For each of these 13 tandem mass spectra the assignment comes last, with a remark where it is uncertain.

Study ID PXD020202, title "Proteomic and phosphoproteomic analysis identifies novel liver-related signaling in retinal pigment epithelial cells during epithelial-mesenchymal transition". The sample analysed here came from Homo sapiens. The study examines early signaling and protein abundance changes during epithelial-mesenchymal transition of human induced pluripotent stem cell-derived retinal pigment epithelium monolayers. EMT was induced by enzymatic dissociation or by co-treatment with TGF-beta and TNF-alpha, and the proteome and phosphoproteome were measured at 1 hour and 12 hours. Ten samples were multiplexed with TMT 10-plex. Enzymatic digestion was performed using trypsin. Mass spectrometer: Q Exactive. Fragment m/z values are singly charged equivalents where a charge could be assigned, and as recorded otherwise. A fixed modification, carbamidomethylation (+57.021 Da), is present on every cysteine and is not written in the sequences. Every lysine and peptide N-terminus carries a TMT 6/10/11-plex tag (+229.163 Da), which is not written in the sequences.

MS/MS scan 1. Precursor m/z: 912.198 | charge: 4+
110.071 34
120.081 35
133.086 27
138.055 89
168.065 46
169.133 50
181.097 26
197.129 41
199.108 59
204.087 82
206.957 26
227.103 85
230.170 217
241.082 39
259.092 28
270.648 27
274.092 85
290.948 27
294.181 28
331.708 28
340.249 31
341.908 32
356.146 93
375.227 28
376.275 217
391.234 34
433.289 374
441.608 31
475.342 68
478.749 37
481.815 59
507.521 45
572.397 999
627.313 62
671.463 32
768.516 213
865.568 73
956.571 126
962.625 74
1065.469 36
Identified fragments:
169.133	internal PV-28
197.129	internal PV
199.108	internal PE-28
227.103	internal PE
230.170	whole tag
241.082	internal EE-18
259.092	internal EE
294.181	internal PPV
356.146	internal PEE
376.275	y1
391.234	internal PPPV
433.289	y6(2+)
475.342	y2
478.749	b6-18(2+)
481.815	y7(2+)
572.397	y3
671.463	y4
768.516	y5
865.568	y6
962.625	y7
Ranking:
#1 CRQSVNVESILGNS(+79.97)CDPEEEAPPPVPVK | low, 40%
#2 CRQS(+79.97)VNVESILGNSCDPEEEAPPPVPVK | very low, 25%
#3 CRQSVNVES(+79.97)ILGNSCDPEEEAPPPVPVK | very low, 20%
Taxon: Homo sapiens

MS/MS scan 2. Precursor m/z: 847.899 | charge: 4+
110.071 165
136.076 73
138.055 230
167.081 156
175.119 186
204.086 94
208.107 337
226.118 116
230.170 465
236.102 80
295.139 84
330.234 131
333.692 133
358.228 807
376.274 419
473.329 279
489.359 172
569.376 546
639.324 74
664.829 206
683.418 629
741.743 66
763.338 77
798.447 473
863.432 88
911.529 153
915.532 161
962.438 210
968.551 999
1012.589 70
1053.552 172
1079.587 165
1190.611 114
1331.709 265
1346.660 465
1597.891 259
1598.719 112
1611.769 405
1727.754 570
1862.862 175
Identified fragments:
110.071	H immonium
175.119	y1
226.118	internal PQ
230.170	whole tag
330.234	a1
358.228	b1
569.376	y5
639.324	b10(2+)
683.418	y6
798.447	y7
911.529	y8
962.438	b16-98(2+)
968.551	y9
1053.552	b8
1079.587	y10-17
1190.611	b9
1346.660	b11-98
1598.719	b13
1727.754	b14
Ranking:
#1 QPPGTQQSHSS(+79.97)PGEIT(+79.97)SSPQGLDNPALLR | very low, 35%
#2 QPPGTQQSHSS(+79.97)PGEITSS(+79.97)PQGLDNPALLR | very low, 35%
#3 QPPGTQQSHSS(+79.97)PGEITS(+79.97)SPQGLDNPALLR | very low, 15%
#4 anything else | very low, 15%
Taxon: Homo sapiens

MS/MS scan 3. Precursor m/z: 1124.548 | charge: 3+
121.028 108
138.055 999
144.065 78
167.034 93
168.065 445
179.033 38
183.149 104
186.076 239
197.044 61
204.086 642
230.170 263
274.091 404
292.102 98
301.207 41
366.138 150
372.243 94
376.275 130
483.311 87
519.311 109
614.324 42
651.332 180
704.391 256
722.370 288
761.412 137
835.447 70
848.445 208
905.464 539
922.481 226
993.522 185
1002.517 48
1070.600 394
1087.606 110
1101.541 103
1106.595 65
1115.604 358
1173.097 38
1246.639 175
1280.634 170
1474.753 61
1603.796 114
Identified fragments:
230.170	whole tag
301.207	b1
372.243	b2
376.275	y1
519.311	b3
651.332	y3
704.391	b5
722.370	y4
761.412	b6
835.447	y5
848.445	b7
905.464	b8
922.481	y6
993.522	y7
1002.517	b9
1087.606	a10
1115.604	b10
1246.639	b11
1280.634	y10
1474.753	b13
1603.796	b14
Ranking:
#1 AAFGQGSGPIMLDEVQCTGTEASLADCK | high, 99%
Chemical formula: C136[13C]8H233N35[15N]2O49S3; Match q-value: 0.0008; Taxon: Homo sapiens

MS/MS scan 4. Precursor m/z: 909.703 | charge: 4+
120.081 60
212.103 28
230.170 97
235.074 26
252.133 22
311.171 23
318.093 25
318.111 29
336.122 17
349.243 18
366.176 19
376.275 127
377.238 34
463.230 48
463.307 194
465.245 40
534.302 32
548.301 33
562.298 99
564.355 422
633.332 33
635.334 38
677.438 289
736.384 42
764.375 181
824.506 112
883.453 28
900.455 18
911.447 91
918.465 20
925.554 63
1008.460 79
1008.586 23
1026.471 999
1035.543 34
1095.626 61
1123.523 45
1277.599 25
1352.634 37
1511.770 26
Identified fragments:
120.081	F immonium
212.103	internal PN
230.170	whole tag
235.074	internal SM(+15.99)
252.133	internal PPG
311.171	internal PNV
318.093	internal SDD
318.111	internal SM(+15.99)T-18
336.122	internal SM(+15.99)T
349.243	a1
366.176	internal PGPN
376.275	y1
377.238	b1
463.230	internal PPGPN
463.307	y2
465.245	internal PGPNV
548.301	b3
562.298	internal PPGPNV
564.355	y3
635.334	b4
677.438	y4
736.384	a5
764.375	b5
824.506	y5
883.453	a6
911.447	b6
925.554	y6
1008.460	b7-18
1008.586	y7-64
1026.471	b7
1095.626	y8-64
1123.523	b8
1277.599	b10
1511.770	y12-64
Ranking:
#1 FGNSEFDPPGPNVATTTVSDDVSM(+15.99)TFITSK | fairly high, 90%
Chemical formula: C154[13C]8H249N35[15N]2O55S; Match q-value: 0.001; Taxon: Homo sapiens

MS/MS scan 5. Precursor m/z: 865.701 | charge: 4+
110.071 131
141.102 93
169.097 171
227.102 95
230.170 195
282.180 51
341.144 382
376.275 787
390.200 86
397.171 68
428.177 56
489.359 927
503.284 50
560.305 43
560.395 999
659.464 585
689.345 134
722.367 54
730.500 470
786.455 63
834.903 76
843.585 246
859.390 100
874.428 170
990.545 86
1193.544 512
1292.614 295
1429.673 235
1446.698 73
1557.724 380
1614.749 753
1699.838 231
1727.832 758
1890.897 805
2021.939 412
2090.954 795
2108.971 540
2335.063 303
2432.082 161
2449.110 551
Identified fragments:
110.071	H immonium
141.102	internal PA-28
169.097	internal PA
227.102	internal PE
230.170	whole tag
282.180	internal PAL
341.144	internal PEN
376.275	y1
390.200	b1
428.177	internal SPEN
489.359	y2
503.284	b2
560.305	b3
560.395	y3
659.464	y4
689.345	b4
730.500	y5
843.585	y6
874.428	b6
1193.544	b9
1292.614	b10
1429.673	b11
1557.724	b12
1614.749	b13
1699.838	a14
1727.832	b14
1890.897	b15
2021.939	b16
2090.954	b17-18
2108.971	b17
2335.063	b19
2432.082	b20-17
2449.110	b20
Ranking:
#1 CIGEGQFGDVHQGIYMSPENPALAVAIK | high, 99%
Chemical formula: C148[13C]8H245N37[15N]2O45S2; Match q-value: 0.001; Taxon: Homo sapiens

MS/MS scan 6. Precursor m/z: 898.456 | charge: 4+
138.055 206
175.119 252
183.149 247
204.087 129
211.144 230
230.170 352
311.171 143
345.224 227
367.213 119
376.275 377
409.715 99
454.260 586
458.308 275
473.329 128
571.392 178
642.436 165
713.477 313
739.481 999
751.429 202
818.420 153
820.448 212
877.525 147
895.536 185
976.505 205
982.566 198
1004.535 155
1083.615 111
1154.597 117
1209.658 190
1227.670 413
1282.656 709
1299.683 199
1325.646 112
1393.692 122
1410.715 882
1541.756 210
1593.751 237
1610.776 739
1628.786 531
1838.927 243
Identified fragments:
175.119	y1
183.149	internal PI-28
211.144	internal PI
230.170	whole tag
345.224	y3
367.213	b5-18(2+)
454.260	b2
458.308	y4
571.392	y5
739.481	y7
751.429	b5
820.448	b6-18
895.536	y9-98
976.505	b16(2+)
982.566	y10-98
1083.615	y11-98
1154.597	b9
1227.670	y13-98
1282.656	b10
1325.646	y13
1393.692	b11-17
1410.715	b11
1541.756	b12
1610.776	b13-18
1628.786	b13
1838.927	b15
Ranking:
#1 SHPSLSTTNQQMSPIIQSVGSTSSS(+79.97)PALLGIR | medium, 80%
#2 SHPSLSTTNQQMSPIIQSVGSTSS(+79.97)SPALLGIR | very low, 15%
Taxon: Homo sapiens

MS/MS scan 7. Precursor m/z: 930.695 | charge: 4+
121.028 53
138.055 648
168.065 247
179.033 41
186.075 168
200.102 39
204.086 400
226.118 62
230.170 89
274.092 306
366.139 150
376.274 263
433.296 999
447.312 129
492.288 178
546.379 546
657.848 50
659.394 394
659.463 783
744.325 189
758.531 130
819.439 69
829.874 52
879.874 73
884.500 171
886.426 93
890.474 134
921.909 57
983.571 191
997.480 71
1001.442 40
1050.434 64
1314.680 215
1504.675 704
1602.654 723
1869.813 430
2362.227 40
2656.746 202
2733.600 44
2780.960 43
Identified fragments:
200.102	internal QA
230.170	whole tag
376.274	y1
433.296	y2
546.379	y3
659.463	y4
758.531	y5
829.874	b15-98(2+)
886.426	b16-98(2+)
1050.434	b18-17(2+)
1504.675	b13-98
1602.654	b13
1869.813	b16
Ranking:
#1 SQQS(+79.97)SGRTSGSDDPGICSNTDSTQAQVLLGK | very low, 25%
#2 S(+79.97)QQSSGRTSGSDDPGICSNTDSTQAQVLLGK | very low, 20%
#3 SQQSS(+79.97)GRTSGSDDPGICSNTDSTQAQVLLGK | very low, 15%
#4 SQQSSGRTS(+79.97)GSDDPGICSNTDSTQAQVLLGK | very low, 15%
#5 anything else | very low, 25%

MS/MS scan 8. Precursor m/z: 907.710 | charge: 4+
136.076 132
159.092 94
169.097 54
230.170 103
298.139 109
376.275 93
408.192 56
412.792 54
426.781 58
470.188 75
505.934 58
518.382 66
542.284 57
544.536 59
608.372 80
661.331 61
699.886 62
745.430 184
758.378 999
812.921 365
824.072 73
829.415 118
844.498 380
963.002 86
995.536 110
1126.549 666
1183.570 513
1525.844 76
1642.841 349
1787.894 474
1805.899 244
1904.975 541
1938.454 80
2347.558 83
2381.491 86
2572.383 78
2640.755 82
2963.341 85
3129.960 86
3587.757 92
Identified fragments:
136.076	Y immonium
169.097	internal PA
230.170	whole tag
298.139	internal PAE
470.188	internal PEQD
608.372	b3
661.331	y7
745.430	b4
758.378	y8
812.921	b12-18(2+)
829.415	y9
844.498	b5
1126.549	y12
1183.570	y13
1642.841	b12
1787.894	b13-18
1805.899	b13
1904.975	b14
Ranking:
#1 QHLHVPEQDIESYVLAADGLGPAEAPAAEASGR | fairly high, 90%
Chemical formula: C155[13C]4H248N43[15N]O53; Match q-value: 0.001; Taxon: Homo sapiens

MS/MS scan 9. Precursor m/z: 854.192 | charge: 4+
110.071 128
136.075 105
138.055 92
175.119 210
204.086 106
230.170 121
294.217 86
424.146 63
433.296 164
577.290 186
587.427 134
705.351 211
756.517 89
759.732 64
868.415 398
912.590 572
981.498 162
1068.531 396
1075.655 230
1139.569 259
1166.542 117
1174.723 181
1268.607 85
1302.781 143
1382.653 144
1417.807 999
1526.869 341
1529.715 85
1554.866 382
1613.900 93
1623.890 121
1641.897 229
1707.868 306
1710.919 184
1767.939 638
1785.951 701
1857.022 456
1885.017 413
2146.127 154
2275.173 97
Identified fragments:
110.071	H immonium
136.075	Y immonium
175.119	y1
230.170	whole tag
294.217	b1(2+)
577.290	y5
587.427	b1
705.351	y6
868.415	y7
912.590	b4
981.498	y8
1068.531	y9
1075.655	b5
1139.569	y10
1174.723	b6
1268.607	y11
1302.781	b7
1382.653	y12
1417.807	b8
1526.869	a9
1529.715	y13
1554.866	b9
1613.900	a10
1623.890	b10-18
1641.897	b10
1710.919	b11-18
1767.939	b12-18
1785.951	b12
1857.022	a13
1885.017	b13
2146.127	b15
2275.173	b16
Ranking:
#1 KPLDYVQDHSSGVFNEASLYQSSIDR | high, 99%
Chemical formula: C145[13C]8H235N37[15N]2O49; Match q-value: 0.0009

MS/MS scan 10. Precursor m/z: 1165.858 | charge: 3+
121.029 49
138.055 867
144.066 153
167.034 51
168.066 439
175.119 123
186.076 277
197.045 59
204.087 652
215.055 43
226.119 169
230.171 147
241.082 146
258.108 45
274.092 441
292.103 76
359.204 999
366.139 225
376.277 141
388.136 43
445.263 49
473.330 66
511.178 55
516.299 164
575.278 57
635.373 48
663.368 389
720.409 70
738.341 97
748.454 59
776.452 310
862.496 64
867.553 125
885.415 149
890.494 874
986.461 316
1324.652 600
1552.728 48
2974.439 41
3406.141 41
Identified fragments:
175.119	y1
226.119	internal PQ
230.171	whole tag
359.204	y3
445.263	b3
516.299	b4
575.278	y5
635.373	a5
663.368	b5
738.341	y6
748.454	a6
776.452	b6
862.496	a7
885.415	y7
890.494	b7
986.461	y8
1324.652	y11
Ranking:
#1 AGSAFLNPEGDS(+79.97)GTEAENDPQLTFYTDPSR | low, 60%
#2 AGSAFLNPEGDSGT(+79.97)EAENDPQLTFYTDPSR | very low, 25%
Taxon: Homo sapiens

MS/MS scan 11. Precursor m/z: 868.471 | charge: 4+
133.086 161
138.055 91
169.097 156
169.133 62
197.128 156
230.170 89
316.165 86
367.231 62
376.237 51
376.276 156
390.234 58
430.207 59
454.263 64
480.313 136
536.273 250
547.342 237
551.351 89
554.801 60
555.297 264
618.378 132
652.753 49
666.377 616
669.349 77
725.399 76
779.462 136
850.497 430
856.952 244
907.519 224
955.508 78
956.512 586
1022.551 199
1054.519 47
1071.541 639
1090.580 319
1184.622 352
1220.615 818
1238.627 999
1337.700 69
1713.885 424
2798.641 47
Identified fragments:
230.170	whole tag
367.231	y4-18(2+)
376.237	y4(2+)
376.276	y1
1022.551	y14(2+)
Ranking:
#1 GAFGY(+79.97)LLPIVSFVLAWLETWFLDFK | low, 60%
#2 anything else | low, 40%

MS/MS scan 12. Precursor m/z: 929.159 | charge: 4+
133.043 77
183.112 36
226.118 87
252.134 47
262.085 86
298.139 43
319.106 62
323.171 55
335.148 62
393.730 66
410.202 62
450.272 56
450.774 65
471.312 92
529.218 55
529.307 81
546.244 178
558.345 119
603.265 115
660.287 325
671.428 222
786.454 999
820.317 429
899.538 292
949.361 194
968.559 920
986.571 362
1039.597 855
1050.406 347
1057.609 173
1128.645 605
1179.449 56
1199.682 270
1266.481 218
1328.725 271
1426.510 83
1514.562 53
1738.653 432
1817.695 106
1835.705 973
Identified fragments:
133.043	C(cam) immonium
226.118	internal PGA
252.134	internal PPG
262.085	internal TC
319.106	internal TCG
323.171	internal PPGA
335.148	y2
410.202	internal PPGAS
471.312	b2
529.218	y4-17
546.244	y4
558.345	b3
603.265	y5
660.287	y6
671.428	b4
786.454	b5
820.317	y7
899.538	b6
949.361	y8
968.559	b7-18
986.571	b7
1039.597	b8-18
1050.406	y9
1057.609	b8
1128.645	b9
1179.449	y10
1199.682	b10
1266.481	y11
1328.725	b11
1426.510	y12
1738.653	y16
1817.695	y17-18
1835.705	y17
Ranking:
#1 LQSLDLSAAAEMTCGTPPGASCSETECGGPNCR | high, 99%
Chemical formula: C144[13C]4H242N43[15N]O57S5; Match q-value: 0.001; Taxon: Homo sapiens

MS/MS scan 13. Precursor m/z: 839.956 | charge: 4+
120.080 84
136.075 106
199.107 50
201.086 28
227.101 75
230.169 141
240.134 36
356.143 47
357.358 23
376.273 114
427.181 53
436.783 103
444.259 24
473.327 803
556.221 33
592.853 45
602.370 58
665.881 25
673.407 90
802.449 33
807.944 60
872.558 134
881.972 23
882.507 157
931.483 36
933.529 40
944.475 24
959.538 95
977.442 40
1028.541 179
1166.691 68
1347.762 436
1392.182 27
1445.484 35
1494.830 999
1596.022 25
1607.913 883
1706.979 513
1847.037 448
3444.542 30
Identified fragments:
120.080	F immonium
136.075	Y immonium
199.107	internal PE-28
201.086	internal EA
227.101	internal PE
230.169	whole tag
356.143	internal PEE
376.273	y1
427.181	internal PEEA
436.783	b4(2+)
473.327	y2
556.221	internal PEEAE
592.853	b7(2+)
602.370	y3
673.407	y4
802.449	y5
872.558	b4
882.507	b12(2+)
931.483	y6
959.538	b14-18(2+)
1028.541	y7
1166.691	b7-18
1347.762	b8
1494.830	b9
1607.913	b10
1706.979	b11
1847.037	b13-18
Ranking:
#1 LGKDPNTYFIVGTAMVYPEEAEPK | high, 99%
Chemical formula: C146[13C]12H245N30[15N]3O44S; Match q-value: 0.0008; Taxon: Homo sapiens